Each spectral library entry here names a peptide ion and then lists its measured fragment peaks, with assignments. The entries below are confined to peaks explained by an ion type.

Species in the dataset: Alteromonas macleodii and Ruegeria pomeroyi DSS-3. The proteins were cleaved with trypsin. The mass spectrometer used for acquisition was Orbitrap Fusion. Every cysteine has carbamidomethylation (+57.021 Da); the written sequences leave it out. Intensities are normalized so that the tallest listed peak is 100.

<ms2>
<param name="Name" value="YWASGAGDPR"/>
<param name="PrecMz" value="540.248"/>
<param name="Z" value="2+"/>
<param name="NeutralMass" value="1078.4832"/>
<Mz>158.093 159.091 175.119 230.128 254.161 255.144 258.123 272.171 322.154 350.149 421.187 572.279 659.308 730.346 916.431</Mz>
<int>2 8 13 1 2 5 1 100 21 12 1 3 7 15 1</int>
<annotation>"y1-NH3" "imm. W" "y1" "int(WA-CO)" "y2-H2O" "y2-NH3" "int(WA)" "y2" "a2" "b2" "b3" "y6" "y7" "y8" "y9"</annotation>
</ms2>
Confidence in the match: high

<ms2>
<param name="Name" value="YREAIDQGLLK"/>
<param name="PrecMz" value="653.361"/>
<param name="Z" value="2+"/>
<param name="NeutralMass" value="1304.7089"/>
<Mz>242.186 244.093 260.197 299.172 303.145 320.172 373.282 430.303 458.219 467.225 520.251 541.338 558.361 605.343 633.336 644.851 645.355 673.391 748.361 848.431 876.418 905.446 933.441 986.553 1018.531 1046.525 1131.614 1159.609</Mz>
<int>13 7 63 8 20 9 6 12 6 17 8 20 26 7 14 6 6 6 96 6 14 12 100 10 65 92 36 38</int>
<annotation>"y2-H2O" "int(DQ)" "y2" "int(QGL)" "b2-NH3" "b2" "y3" "y4" "b8-H2O++" "b8++" "b4" "y5-NH3" "y5" "a5" "b5" "parent-NH3++" "parent-NH3++ isotope" "y6" "b6" "a7" "b7" "a8" "b8" "y9" "a9" "b9" "a10" "b10"</annotation>
</ms2>
Confidence in the match: high

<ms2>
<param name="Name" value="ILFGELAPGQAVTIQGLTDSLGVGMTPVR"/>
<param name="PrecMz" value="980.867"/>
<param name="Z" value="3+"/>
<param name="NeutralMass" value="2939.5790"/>
<Mz>155.081 169.134 173.129 175.119 187.143 197.129 199.180 201.123 215.139 227.176 242.150 283.139 299.172 300.155 314.206 334.138 343.199 354.177 354.215 371.239 447.224 453.247 472.287 554.293 560.308 603.335 660.348 673.391 744.426 759.417 816.439 929.521 1016.562 1097.600 1131.585 1232.615 1402.740 1530.807</Mz>
<int>7 6 7 41 7 6 23 12 7 12 27 36 10 11 7 17 6 25 11 59 29 26 44 9 12 22 91 11 41 22 100 12 35 20 25 50 48 26</int>
<annotation>"int(PG)" "int(PV-CO)" "int(VT-CO)" "y1" "int(TI-CO)" "int(PV)" "a2" "int(VT)" "int(TI)" "b2" "int(IQ)" "int(PGQ)" "int(QAV)" "int(GEL)" "int(VTI)" "int(FGE)" "int(TIQ)" "int(APGQ)" "y3-NH3" "y3" "int(LFGE)" "int(PGQAV)" "y4" "int(PGQAVT)" "b5" "y5" "y6" "b6" "b7" "y7" "y8" "y9" "y10" "b11" "y11" "y12" "y14" "y15"</annotation>
</ms2>
Confidence in the match: high